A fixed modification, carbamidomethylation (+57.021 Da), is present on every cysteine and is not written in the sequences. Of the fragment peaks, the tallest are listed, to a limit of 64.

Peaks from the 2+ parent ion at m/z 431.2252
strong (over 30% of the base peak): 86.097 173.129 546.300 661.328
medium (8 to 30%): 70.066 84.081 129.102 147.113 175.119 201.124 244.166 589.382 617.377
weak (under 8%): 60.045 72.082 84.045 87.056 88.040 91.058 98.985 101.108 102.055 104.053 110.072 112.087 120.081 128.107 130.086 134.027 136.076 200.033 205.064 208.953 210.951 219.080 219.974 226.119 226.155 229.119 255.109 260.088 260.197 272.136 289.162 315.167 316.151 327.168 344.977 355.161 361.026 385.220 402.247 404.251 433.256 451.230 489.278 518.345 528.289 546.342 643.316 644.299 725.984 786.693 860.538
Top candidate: SLDGSLNR
Est. probability: 0.99
Also possible: none close
Modifications: none | Monoisotopic mass: 860.4352 Da | Share of listed intensity explained: 65% | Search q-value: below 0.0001 | Protein: Aldo/keto reductase (FUT82_00960, A0A0B7GYV5) | Protein positions: 94-101 | Precursor neutral mass: 860.436 Da | Order taken from the database: S1-L2
Fragment matches: 60.045 (a1), 86.097 (imm(L/I)), 87.056 (imm(N)), 88.040 (imm(D)), 112.087 (imm(R-NH3)), 173.129 (a2), 175.119 (y1), 201.124 (b2), 229.119 (internal LD), 260.088 (internal DGS), 272.136 (y2-NH3), 289.162 (y2), 315.167 (internal SLN), 316.151 (b3), 355.161 (b4-H2O), 385.220 (y3-NH3), 402.247 (y3), 489.278 (y4), 528.289 (y5-H2O), 546.300 (y5), 643.316 (y6-H2O), 644.299 (y6-NH3), 661.328 (y6)

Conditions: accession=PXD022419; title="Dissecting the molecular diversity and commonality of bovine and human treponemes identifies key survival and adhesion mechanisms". Conditions of this sample: organism: Treponema phagedenis; material: cell pellet. The proteins had been digested by trypsin. The instrument was Q Exactive.